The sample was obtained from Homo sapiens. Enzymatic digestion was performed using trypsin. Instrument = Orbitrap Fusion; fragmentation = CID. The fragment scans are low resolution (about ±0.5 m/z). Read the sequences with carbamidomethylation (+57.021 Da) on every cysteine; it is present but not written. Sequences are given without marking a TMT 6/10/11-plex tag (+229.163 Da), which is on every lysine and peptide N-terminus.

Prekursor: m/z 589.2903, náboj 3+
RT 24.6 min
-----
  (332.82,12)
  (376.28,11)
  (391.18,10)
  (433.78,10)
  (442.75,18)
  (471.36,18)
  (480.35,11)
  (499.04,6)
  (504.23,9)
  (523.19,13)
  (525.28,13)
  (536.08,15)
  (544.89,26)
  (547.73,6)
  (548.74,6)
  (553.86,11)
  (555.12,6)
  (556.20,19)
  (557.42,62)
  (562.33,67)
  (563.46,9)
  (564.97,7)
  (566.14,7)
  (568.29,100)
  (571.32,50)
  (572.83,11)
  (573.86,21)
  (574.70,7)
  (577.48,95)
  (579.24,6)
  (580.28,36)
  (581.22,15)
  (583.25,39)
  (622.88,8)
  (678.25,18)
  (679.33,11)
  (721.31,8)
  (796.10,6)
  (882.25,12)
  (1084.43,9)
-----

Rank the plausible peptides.
1. IHTTSDGM[Oxidation]SSISER | 99%

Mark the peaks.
{"y3": 391.18, "b6++": 442.75, "b7++": 471.36, "b2": 480.35, "y9++": 499.04, "y4": 504.23, "b8++": 544.89, "b9-H2O++": 579.24, "p-H2O+++": 583.25, "b10-H2O++": 622.88, "y6": 678.25, "y6 iso1": 679.33, "y8": 882.25, "y10": 1084.43}

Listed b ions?
b2, b6, b7 and b8.

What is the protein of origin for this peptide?
Neurobeachin (NBEA, Q8NFP9), residues 1210 to 1223.

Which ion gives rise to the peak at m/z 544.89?
The m/z 544.89 peak is b8++, meaning the first 8 residues (IHTTSDGM), charge 2+.